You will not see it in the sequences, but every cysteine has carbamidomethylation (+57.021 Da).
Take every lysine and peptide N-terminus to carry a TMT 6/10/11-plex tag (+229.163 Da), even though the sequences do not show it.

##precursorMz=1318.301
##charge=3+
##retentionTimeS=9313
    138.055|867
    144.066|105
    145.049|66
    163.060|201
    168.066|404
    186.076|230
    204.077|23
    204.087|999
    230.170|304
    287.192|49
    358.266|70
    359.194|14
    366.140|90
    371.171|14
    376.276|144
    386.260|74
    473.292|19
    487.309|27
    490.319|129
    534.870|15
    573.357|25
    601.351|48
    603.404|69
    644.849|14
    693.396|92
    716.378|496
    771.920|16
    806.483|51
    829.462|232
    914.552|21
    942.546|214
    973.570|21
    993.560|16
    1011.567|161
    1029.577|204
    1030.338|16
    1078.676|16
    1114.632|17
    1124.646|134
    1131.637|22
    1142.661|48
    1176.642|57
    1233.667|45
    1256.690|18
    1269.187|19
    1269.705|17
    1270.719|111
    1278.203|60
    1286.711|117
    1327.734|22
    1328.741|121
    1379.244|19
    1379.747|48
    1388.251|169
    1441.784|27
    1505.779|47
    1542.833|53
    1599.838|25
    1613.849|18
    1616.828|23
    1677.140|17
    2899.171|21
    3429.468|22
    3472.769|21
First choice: GVTNDLLSIQGNTGPSWIN[+1378.4757]K selected as M+2 [0.90]
Mods: an N-glycan of composition HexNAc2Hex6 on N19; Formula: C160[13C]8H274N30[15N]2O75; Calculated monoisotopic mass: 3949.8819 Da; Intensity explained: 85%; Cleavages seen: 17 of 19; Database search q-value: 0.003; From protein: Protein O-glucosyltransferase 3 (POGLUT3, Q7Z4H8); Observed mass: 3951.881 Da (M+2 peak)
Interpreted peaks: 138.055 HexNAc fragment oxonium | 144.066 HexNAc fragment oxonium | 168.066 HexNAc-2H2O oxonium | 186.076 HexNAc-H2O oxonium | 204.087 HexNAc oxonium | 230.170 whole tag | 287.192 b(1)+ | 358.266 a(2)+ | 366.140 HexHexNAc oxonium | 371.171 internal PSW | 376.276 y(1)+ | 386.260 b(2)+ | 473.292 y(2)-NH3+ | 487.309 b(3)+ | 490.319 y(2)+ | 573.357 a(4)+ | 601.351 b(4)+ | 603.404 y(3)+ | 716.378 b(5)+ | 829.462 b(6)+ | 914.552 a(7)+ | 942.546 b(7)+ | 973.570 y(6)+ | 1011.567 b(8)-H2O+ | 1029.577 b(8)+ | 1124.646 b(9)-H2O+ | 1131.637 y(8)+ | 1142.661 b(9)+ | 1270.719 b(10)+ | 1286.711 Y0++ | 1327.734 b(11)+ | 1328.741 b(11)+ isotope | 1388.251 Y1++ | 1441.784 b(12)+ | 1542.833 b(13)+ | 1613.849 y(13)-NH3+

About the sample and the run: The sample material stems from Homo sapiens. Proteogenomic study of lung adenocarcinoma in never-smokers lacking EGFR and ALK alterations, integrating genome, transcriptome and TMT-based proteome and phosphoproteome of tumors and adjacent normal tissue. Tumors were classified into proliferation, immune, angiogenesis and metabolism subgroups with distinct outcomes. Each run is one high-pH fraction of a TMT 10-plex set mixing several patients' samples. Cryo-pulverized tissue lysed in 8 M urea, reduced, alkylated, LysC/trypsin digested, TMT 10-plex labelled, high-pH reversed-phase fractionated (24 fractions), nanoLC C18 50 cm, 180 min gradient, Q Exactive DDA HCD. The enzyme used for digestion was trypsin. Acquired on Q Exactive with HCD.